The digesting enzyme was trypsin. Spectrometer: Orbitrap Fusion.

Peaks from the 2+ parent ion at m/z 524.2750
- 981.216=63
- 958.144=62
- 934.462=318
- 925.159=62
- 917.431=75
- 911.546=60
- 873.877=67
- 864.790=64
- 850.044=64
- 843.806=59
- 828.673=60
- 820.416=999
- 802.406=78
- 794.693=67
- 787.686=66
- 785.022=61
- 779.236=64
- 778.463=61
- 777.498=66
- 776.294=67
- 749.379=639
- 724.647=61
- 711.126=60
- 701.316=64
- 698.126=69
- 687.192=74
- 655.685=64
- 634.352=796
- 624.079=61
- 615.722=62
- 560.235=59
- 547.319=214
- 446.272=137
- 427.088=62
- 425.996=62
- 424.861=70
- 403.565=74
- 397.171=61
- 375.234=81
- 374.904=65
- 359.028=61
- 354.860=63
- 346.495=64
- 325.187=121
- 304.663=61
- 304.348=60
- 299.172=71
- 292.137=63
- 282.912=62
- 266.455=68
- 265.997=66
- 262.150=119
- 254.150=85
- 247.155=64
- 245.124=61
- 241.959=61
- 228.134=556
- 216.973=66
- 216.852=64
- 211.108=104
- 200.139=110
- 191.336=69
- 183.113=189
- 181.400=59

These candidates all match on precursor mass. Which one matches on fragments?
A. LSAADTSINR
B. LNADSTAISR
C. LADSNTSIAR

(B)
Matched b and y ion counts: 1 for A, 10 for B and 4 for C.

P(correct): 99%
Fragment matches: a_2 (200.139), b_2-NH3 (211.108), b_2 (228.134), y_2-NH3 (245.124), y_2 (262.150), b_3 (299.172), y_3 (375.234), b_4-NH3 (397.171), y_4 (446.272), y_5 (547.319), y_6 (634.352), y_7 (749.379), y_8-H2O (802.406), y_8 (820.416), y_9-NH3 (917.431), y_9 (934.462)